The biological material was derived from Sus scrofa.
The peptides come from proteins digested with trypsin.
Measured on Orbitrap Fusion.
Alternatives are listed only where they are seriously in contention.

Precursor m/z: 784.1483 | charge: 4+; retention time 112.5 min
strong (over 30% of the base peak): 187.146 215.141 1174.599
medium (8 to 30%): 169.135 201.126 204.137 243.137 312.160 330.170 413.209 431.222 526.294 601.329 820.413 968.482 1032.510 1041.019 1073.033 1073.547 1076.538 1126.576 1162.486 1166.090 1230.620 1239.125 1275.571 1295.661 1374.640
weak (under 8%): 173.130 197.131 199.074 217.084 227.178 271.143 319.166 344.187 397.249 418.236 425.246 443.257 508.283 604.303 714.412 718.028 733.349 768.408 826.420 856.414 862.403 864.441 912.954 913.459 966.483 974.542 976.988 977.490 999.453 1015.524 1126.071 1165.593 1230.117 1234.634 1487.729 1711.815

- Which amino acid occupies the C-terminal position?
  Lysine [K].

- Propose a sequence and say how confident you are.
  {"TIESILEPVAQQISHLVIM[Dioxidation]HEEGEVDGK": 0.90}

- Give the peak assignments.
  - int. SI-CO, 173.13
- a2+, 187.15
- b2-H2O+, 197.13
- int. ES-H2O, 199.07
- int. SI, 201.13
- y2+, 204.14
- b2+, 215.14
- int. ES, 217.08
- int. IL, 227.18
- int. IE, 243.14
- int. IES-H2O, 312.16
- y3+, 319.17
- int. IES, 330.17
- b3+, 344.19
- b4-H2O+, 413.21
- y4+, 418.24
- b4+, 431.22
- int. IESI, 443.26
- b5-H2O+, 526.29
- y6+, 604.30
- y19+++, 718.03
- y7+, 733.35
- y22+++, 826.42
- y15++, 856.41
- y16++, 912.95
- y16++ isotope, 913.46
- y17-NH3++, 968.48
- y17++, 976.99
- y17++ isotope, 977.49
- y9+, 999.45
- y18-NH3++, 1032.51
- y18++, 1041.02
- y19++, 1076.54
- y20++, 1126.07
- y20++ isotope, 1126.58
- y10+, 1162.49
- y21-H2O++, 1165.59
- y21-NH3++, 1166.09
- y21++, 1174.60
- y22-H2O++, 1230.12
- y22-H2O++ isotope, 1230.62
- y22++, 1239.13
- y11+, 1275.57
- y23++, 1295.66
- y12+, 1374.64
- y13+, 1487.73
- y15+, 1711.82

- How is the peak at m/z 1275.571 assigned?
  You are looking at y11+ at m/z 1275.571, which corresponds to the last 11 residues (IMHEEGEVDGK), charge 1+.

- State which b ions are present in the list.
  b2, b3 and b4.